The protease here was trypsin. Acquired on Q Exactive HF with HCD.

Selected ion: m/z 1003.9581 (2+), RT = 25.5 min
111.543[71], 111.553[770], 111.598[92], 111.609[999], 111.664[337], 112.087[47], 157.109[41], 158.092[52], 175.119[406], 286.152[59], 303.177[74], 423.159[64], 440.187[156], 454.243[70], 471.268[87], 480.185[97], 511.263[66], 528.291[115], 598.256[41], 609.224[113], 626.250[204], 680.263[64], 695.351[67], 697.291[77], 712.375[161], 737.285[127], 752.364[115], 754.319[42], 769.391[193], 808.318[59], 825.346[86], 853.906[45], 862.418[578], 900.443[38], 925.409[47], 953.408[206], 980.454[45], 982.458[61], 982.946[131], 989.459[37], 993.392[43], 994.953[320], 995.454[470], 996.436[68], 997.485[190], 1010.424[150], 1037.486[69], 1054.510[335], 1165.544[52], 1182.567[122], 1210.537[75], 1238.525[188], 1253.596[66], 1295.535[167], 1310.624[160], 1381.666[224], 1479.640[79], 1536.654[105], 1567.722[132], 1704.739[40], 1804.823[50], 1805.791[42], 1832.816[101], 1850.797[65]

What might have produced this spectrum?
(pyro)-QGDRGEAGAQGPMGPSGPAGAR
Confidence in the match: 0.99
Runners-up: -

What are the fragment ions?
- 112.087: immonium R-NH3
- 157.109: y1-H2O
- 158.092: y1-NH3
- 175.119: y1
- 286.152: y3-NH3
- 303.177: y3
- 423.159: b4-NH3
- 440.187: b4
- 454.243: y5-NH3
- 471.268: y5
- 480.185: b5-NH3
- 511.263: y6-NH3
- 528.291: y6
- 598.256: a6
- 609.224: b6-NH3
- 626.250: b6
- 680.263: b7-NH3
- 695.351: y8-NH3
- 697.291: b7
- 712.375: y8
- 737.285: b8-NH3
- 752.364: y9-NH3
- 754.319: b8
- 769.391: y9
- 808.318: b9-NH3
- 825.346: b9
- 853.906: y19-NH3++
- 862.418: y19++
- 900.443: y10
- 925.409: a10
- 953.408: b10
- 980.454: y11-NH3
- 993.392: b11-NH3
- 994.953: precursor-H2O++
- 995.454: precursor-NH3++
- 997.485: y11
- 1010.424: b11
- 1037.486: y12-NH3
- 1054.510: y12
- 1165.544: y13-NH3
- 1182.567: y13
- 1238.525: b13
- 1253.596: y14
- 1295.535: b14
- 1310.624: y15
- 1381.666: y16
- 1479.640: b16
- 1536.654: b17
- 1567.722: y18
- 1704.739: b19
- 1832.816: b21

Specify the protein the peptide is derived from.
Collagen alpha-1(II) chain (COL2A1, P02458), residues 1085 to 1106.

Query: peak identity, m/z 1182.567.
m/z 1182.567 is labelled y13, which refers to the last 13 residues (QGPMGPSGPAGAR), charge 1+.

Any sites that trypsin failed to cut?
It contains 1, located after R4.